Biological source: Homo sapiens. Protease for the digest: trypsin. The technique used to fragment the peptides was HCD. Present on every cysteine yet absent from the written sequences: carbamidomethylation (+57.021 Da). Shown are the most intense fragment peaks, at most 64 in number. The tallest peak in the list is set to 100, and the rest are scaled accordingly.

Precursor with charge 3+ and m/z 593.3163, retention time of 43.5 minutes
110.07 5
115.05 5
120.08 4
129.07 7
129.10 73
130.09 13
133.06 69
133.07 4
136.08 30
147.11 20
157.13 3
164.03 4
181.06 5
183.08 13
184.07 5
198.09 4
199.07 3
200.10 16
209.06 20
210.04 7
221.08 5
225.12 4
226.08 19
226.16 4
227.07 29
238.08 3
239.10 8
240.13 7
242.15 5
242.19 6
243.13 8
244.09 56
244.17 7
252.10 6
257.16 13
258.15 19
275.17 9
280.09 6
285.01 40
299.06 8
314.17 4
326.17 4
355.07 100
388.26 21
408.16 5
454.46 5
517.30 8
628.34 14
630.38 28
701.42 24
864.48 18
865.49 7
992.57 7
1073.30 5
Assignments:
- 147.11: y_1 +K
- 275.17: y_2 +Q
- 388.26: y_3 +L
- 517.30: y_4 +E
- 630.38: y_5 +L
- 701.42: y_6 +A
- 864.48: y_7 +Y
- 992.57: y_8 +K
- 244.09: b_2 +DQ
- 129.10: y_1-H2O
- 130.09: y_1-NH3
- 257.16: y_2-H2O
- 258.15: y_2-NH3
- 226.08: b_2-H2O
- 227.07: b_2-NH3
- 314.17: int. ALE
- 136.08: immonium Y
First choice: DQAQETLKYALELQK
Reliability: very strong
Modifications: none
Elemental formula: C78H128N20O27
Calculated mass: 1776.9258 Da
Precursor mass error: +0.7 ppm
Intensity explained: 47%
Cleavages seen: 9 of 14
Protein: Alkaline phosphatase, tissue-nonspecific isozyme (ALPL, P05186)
Organism: Homo sapiens